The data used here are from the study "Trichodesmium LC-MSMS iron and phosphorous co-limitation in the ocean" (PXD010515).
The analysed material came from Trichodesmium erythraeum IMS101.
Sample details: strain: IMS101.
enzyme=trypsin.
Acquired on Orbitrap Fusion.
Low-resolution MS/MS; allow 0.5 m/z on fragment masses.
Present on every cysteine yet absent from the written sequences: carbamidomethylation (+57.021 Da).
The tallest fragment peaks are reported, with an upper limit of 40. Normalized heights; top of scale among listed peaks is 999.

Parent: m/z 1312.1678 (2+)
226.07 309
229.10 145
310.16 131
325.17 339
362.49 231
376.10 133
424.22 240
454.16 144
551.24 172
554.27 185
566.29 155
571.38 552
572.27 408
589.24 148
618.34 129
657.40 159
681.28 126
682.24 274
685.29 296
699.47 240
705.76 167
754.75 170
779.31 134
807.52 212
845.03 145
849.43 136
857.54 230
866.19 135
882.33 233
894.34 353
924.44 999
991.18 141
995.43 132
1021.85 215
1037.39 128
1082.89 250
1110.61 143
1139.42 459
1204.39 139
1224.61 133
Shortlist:
- VEFTPEPQVVETETLPQQPNNVK (prob. 0.90)
Chemical formula: C116H183N29O40; Theoretical neutral mass: 2622.3177 Da; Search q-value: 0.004; Protein match: Isoleucine--tRNA ligase (ileS, Q10YK7); Residues: 1045-1067; Organism: Trichodesmium erythraeum; Neutral mass: 2622.321 Da
Labelled peaks: b2 (229.10) | b3 (376.10) | y5-NH3 (554.27) | y5 (571.38) | y6-H2O (681.28) | b6-H2O (685.29) | y6 (699.47) | y8 (924.44) | y9 (1037.39)